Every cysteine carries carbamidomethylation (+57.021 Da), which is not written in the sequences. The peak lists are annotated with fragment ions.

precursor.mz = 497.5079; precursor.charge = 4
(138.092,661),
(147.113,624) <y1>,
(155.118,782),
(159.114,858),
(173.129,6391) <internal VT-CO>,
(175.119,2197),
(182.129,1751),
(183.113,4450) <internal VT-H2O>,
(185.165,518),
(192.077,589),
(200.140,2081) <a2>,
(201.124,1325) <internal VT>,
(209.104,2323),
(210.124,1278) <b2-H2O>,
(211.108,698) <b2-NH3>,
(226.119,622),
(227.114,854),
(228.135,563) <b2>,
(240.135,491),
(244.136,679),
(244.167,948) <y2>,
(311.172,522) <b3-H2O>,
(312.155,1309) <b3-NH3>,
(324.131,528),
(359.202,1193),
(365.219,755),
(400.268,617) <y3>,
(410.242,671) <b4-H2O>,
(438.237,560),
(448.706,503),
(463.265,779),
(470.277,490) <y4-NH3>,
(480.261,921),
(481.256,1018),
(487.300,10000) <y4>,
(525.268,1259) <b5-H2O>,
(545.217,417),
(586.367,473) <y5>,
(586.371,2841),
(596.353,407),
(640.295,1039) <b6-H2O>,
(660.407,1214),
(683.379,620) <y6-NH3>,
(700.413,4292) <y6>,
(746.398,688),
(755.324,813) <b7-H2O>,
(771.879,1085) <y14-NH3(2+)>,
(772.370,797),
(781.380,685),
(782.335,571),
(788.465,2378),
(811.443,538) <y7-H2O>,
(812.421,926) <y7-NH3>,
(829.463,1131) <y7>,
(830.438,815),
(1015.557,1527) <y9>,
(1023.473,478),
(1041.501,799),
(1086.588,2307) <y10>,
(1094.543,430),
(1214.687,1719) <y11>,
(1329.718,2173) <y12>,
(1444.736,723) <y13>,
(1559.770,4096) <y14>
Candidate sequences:
1. QVTVDDN[Deamidated]KASVENVSRPK (firm, 98%)
PTMs: deamidation on N7 | Calculated monoisotopic mass: 1986.0018 Da | Matched intensity: 65% | Protein: Pyruvate carboxylase (SMACR_05967, A0A8S8ZUM7) | Location: 1056-1073 | Stretches of unproven order: Q1-V2, T3-V4, S10-V11

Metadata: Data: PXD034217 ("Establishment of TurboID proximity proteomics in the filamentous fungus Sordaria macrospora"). Origin (species): Sordaria macrospora. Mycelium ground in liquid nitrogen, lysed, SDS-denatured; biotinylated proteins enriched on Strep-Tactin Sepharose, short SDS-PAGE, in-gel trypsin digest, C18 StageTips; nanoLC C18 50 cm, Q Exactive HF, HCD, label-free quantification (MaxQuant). Conditions of this sample: material: mycelium; medium: Sordaria Westergaard's medium with 50 nM biotin and 40 mg/L arginine; time: 4 days growth; treatment: biotin boost 10 µM, 30 min; extract: biotin affinity purification (Strep-Tactin). enzyme=trypsin. For these measurements the instrument was Q Exactive HF. Fragment peaks have been charge-reduced to 1+ wherever their charge could be determined.